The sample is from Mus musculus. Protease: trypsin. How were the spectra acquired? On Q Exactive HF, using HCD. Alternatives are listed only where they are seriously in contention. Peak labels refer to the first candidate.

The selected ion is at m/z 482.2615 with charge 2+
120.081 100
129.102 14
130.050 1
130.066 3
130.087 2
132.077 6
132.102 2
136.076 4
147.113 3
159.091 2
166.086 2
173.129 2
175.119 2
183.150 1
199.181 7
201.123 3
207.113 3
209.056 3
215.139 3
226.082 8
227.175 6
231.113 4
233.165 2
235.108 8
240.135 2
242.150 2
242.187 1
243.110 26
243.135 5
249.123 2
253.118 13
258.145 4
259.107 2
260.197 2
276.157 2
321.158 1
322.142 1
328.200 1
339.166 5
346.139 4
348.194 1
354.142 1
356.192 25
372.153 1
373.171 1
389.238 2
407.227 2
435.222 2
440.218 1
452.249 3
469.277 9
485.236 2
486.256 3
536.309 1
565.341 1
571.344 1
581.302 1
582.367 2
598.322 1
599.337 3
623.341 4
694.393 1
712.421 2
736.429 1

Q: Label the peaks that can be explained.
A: y2 = 253.12, b2 = 243.11, b3 = 356.19, b4 = 469.28, b5 = 582.37, y2-H2O = 235.11, b2-NH3 = 226.08, b3-NH3 = 339.17, b4-NH3 = 452.25, b5-NH3 = 565.34, a3 = 328.20, internal-LL-CO = 199.18, internal-LE-CO = 215.14, internal-LL = 227.18, internal-QL = 242.15, internal-LE = 243.14, imm(F) = 120.08

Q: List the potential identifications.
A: NQLLLEFS - highly likely, 95%